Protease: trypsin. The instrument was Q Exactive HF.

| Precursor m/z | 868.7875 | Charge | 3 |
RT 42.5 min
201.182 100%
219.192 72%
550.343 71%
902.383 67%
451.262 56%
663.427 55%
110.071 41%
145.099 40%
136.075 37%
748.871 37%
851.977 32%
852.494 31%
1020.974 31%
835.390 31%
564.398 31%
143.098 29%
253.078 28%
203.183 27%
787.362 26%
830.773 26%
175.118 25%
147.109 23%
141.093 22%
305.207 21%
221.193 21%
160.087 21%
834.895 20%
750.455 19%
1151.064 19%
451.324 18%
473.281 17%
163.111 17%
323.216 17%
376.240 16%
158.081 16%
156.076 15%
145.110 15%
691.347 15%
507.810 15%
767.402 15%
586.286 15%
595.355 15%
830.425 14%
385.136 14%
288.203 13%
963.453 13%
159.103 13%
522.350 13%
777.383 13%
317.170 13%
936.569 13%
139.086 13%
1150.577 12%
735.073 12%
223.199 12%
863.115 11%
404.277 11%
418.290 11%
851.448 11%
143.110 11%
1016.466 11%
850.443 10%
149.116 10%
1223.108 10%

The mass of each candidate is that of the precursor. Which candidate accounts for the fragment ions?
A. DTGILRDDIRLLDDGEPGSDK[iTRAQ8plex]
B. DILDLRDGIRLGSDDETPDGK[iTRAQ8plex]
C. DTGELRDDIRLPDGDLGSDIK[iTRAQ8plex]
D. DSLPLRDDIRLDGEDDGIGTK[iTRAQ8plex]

Answer: C, DTGELRDDIRLPDGDLGSDIK[iTRAQ8plex].

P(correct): 0.99
Identified fragments: 385.136 -> b(4)-H2O; 451.324 -> y(1); 564.398 -> y(2); 586.286 -> b(10)^2; 691.347 -> b(12)^2; 748.871 -> b(13)^2; 777.383 -> b(14)^2; 787.362 -> b(7); 834.895 -> b(15)^2; 835.390 -> b(15)^2 isotope; 851.977 -> y(13)^2; 863.115 -> parent-NH3^3; 902.383 -> b(8); 936.569 -> y(6); 963.453 -> b(18)^2; 1020.974 -> b(19)^2